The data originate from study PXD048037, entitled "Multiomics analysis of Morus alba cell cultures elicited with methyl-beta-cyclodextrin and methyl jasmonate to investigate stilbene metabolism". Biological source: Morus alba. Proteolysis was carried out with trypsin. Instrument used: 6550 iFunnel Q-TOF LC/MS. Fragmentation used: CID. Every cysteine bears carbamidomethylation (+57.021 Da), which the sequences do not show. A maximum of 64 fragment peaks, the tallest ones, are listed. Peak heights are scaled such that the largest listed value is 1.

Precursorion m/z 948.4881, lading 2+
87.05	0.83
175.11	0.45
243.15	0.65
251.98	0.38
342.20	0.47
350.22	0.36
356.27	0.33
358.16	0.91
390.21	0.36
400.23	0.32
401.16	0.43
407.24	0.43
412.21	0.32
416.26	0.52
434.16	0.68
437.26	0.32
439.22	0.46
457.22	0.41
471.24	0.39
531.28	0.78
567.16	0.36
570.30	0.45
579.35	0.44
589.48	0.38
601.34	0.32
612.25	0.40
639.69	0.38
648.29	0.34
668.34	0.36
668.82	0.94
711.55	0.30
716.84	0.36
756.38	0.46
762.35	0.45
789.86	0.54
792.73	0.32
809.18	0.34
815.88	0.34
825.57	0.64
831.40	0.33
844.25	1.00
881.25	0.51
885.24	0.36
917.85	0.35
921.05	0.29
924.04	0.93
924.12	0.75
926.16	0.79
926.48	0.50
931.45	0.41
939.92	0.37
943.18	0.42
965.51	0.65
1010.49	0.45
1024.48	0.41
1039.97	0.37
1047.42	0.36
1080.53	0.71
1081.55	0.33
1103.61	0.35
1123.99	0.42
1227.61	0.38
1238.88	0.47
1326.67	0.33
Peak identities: 416.26: y3 +QLR, 531.28: y4 +D, 668.34: y5 +H, 965.51: y8 +PLS, 1080.53: y9 +D, 1227.61: y10 +F, 1326.67: y11 +V, 358.16: b3 +LDE, 471.24: b4 +I, 570.30: b5 +V
Interpretation: LDEIVVFDPLSHDQLR
P(correct): 90%
Modified residues: none | Theoretical neutral mass: 1894.9789 Da | Share of listed intensity explained: 18% | Bonds covered: 9 of 15